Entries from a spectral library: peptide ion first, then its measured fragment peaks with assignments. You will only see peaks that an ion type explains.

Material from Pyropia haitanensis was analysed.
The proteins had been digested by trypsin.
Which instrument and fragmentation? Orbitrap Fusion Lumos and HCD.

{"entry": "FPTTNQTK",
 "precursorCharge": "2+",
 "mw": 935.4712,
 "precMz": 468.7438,
 "mz_values": [120.080, 121.086, 129.102, 130.086, 147.112, 171.113, 199.109, 217.133, 245.132, 248.161, 376.226, 386.207, 395.211, 490.265, 591.312, 692.362, 771.402, 789.419],
 "intensity_values": [586, 42, 231, 75, 118, 114, 106, 196, 90, 69, 56, 81, 954, 118, 462, 999, 80, 364],
 "ann": ["imm. F", "imm. F 13C", "y1-H2O", "y1-NH3", "y1", "int. PT-CO", "int. PT", "a2", "b2", "y2", "y3", "y7-H2O++", "y7++", "y4", "y5", "y6", "y7-H2O", "y7"]}
Reliability: 0.99

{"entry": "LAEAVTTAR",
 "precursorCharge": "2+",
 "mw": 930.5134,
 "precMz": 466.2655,
 "mz_values": [102.054, 157.132, 158.092, 175.117, 185.127, 272.121, 314.170, 431.221, 448.248, 547.317, 618.354, 729.377, 747.396, 818.433],
 "intensity_values": [67, 502, 53, 150, 438, 88, 118, 66, 521, 436, 644, 135, 999, 556],
 "ann": ["imm. E", "a2", "y1-NH3", "y1", "b2", "int. AEA", "b3", "y4-NH3", "y4", "y5", "y6", "y7-H2O", "y7", "y8"]}
Reliability: 0.99

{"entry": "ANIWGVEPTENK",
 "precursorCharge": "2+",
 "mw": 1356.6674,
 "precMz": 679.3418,
 "mz_values": [159.092, 169.061, 186.088, 261.156, 299.172, 372.188, 390.197, 485.252, 491.248, 570.294, 571.278, 588.302, 699.339, 717.347, 816.416, 873.435, 1059.516],
 "intensity_values": [174, 162, 999, 111, 238, 70, 61, 60, 61, 111, 101, 744, 167, 138, 108, 777, 511],
 "ann": ["imm. W", "b2-NH3", "b2", "y2", "b3", "y3-H2O", "y3", "b4", "y4", "y5-H2O", "y5-NH3", "y5", "y6-H2O", "y6", "y7", "y8", "y9"]}
Reliability: 0.99